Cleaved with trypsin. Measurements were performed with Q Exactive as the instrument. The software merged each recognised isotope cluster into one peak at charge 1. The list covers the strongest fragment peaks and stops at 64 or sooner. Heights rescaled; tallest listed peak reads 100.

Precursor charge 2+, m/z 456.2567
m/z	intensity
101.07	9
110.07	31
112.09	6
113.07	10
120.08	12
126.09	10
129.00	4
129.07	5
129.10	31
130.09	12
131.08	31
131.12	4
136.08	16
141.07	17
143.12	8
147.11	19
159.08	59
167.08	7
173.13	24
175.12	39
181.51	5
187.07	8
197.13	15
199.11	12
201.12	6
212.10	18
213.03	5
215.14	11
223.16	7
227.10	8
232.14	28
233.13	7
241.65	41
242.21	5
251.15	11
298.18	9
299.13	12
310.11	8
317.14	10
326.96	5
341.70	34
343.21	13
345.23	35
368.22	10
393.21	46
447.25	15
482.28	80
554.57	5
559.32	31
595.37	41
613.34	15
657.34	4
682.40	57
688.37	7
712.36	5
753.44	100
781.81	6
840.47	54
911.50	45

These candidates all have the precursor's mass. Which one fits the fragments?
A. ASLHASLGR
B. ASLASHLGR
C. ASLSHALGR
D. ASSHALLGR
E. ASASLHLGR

Candidate E: ASASLHLGR.

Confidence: 0.99
Fragment assignments:
175.12	y1
232.14	y2
345.23	y3
482.28	y4
241.65	y4(2+)
595.37	y5
298.18	y5(2+)
682.40	y6
341.70	y6(2+)
753.44	y7
840.47	y8
159.08	b2
317.14	b4
233.13	y4-NH3(2+)
368.22	y7-H2O(2+)
141.07	b2-H2O
212.10	b3-H2O
299.13	b4-H2O
131.08	a2
447.25	precursor-H2O(2+)
911.50	precursor
173.13	SL-CO internal
201.12	SL internal
223.16	LH-CO internal
251.15	LH internal
110.07	imm(H)
112.09	imm(R-NH3)